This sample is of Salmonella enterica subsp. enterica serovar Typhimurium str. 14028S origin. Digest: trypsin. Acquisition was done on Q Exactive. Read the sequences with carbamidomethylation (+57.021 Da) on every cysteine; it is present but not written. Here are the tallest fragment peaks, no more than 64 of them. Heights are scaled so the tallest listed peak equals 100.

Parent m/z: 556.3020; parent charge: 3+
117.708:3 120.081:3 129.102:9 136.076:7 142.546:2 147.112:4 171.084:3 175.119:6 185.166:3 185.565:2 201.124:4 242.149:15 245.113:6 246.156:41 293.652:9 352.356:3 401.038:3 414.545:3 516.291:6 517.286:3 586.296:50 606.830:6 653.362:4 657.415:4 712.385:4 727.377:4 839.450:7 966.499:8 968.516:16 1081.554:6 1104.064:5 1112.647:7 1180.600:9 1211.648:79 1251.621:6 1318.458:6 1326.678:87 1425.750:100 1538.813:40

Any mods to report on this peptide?
No, there is none to report.

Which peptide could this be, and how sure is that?
GAIVDLRDQIPQDAR, probability 99%

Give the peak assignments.
175.12,y1 +R
246.16,y2 +A
586.30,y5 +PQD
293.65,y5 2+
1211.65,y10
1326.68,y11 +D
1425.75,y12 +V
242.15,b3 +GAI
968.52,b9